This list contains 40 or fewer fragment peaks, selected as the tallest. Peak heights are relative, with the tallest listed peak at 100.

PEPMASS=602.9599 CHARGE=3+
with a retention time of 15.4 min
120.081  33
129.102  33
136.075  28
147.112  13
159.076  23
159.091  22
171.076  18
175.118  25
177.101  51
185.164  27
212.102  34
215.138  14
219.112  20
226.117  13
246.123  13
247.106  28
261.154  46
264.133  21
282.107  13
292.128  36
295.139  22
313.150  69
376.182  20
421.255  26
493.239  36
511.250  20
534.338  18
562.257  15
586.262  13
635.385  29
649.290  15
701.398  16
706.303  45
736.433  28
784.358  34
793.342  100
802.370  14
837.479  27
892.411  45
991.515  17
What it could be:
1. [Carbamidomethyl]-FSPNTPTIVSGSWDNK, 0.70
Peak assignments:
mz,ion
147.112,y1
261.154,y2
376.182,y3
562.257,y4
649.290,y5
793.342,y7
892.411,y8
292.128,b2
802.370,b7
129.102,y1-H2O
586.262,b5-H2O
784.358,b7-H2O
177.101,a1
264.133,a2
212.102,internal PN
215.138,internal TI
295.139,internal PNT-H2O
313.150,internal PNT
511.250,internal PNTPT
120.081,immonium F
159.091,immonium W

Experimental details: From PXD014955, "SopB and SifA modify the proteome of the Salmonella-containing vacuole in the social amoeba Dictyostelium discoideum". The study covers Dictyostelium discoideum and Salmonella enterica subsp. enterica serovar Typhimurium str. 14028S. The sample: fraction: gel slice 7. The proteins underwent trypsin digestion. Run on Q Exactive, fragmented with HCD.